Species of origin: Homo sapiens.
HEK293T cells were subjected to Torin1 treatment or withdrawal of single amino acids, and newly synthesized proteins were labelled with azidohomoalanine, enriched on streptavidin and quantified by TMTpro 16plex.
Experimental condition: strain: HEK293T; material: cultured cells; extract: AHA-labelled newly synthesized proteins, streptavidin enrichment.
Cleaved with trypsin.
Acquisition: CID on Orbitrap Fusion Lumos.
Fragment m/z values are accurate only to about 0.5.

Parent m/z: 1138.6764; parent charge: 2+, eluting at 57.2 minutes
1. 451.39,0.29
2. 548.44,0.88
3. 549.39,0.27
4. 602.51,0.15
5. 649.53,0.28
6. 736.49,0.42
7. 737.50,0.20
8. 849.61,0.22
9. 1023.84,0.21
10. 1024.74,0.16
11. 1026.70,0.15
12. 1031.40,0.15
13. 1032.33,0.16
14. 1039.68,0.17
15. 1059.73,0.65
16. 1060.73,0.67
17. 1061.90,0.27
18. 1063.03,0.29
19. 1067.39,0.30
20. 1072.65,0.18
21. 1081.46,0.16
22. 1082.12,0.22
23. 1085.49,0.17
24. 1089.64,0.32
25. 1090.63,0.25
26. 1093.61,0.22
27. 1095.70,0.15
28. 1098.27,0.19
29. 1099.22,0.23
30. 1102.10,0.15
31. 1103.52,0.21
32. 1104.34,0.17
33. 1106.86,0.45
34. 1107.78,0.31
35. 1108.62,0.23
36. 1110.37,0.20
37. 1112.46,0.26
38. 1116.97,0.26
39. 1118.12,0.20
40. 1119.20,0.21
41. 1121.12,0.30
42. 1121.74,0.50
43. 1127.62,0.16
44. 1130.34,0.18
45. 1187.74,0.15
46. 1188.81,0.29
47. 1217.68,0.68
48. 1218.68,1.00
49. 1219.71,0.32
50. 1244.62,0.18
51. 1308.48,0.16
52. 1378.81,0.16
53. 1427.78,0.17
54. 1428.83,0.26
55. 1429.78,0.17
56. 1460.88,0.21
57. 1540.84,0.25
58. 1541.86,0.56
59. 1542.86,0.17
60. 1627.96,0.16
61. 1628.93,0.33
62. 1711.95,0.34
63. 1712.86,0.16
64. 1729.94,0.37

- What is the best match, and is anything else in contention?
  {"(tmtpro)-LLASQGSQGAPLLSTPK(tmtpro)": 0.99}

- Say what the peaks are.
  y2 = 548.44, b10 = 1217.68, y7 = 1059.73, y4 = 736.49, b8 = 1089.64, y1 = 451.39, y3 = 649.53, y2+i = 549.39, b8+i = 1090.63, b13 = 1540.84, y5 = 849.61, y4+i = 737.50, b8-NH3 = 1072.65, b12 = 1427.78, b14 = 1627.96, b3 = 602.51, y9 = 1187.74

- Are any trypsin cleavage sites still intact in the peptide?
  No.

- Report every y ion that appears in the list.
  y1, y2, y3, y4, y5, y7 and y9.

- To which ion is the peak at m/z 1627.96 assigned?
  That's b14 at m/z 1627.96, in other words the first 14 residues (LLASQGSQGAPLLS), charge 1+.

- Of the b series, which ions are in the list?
  b3, b8, b10, b12, b13 and b14.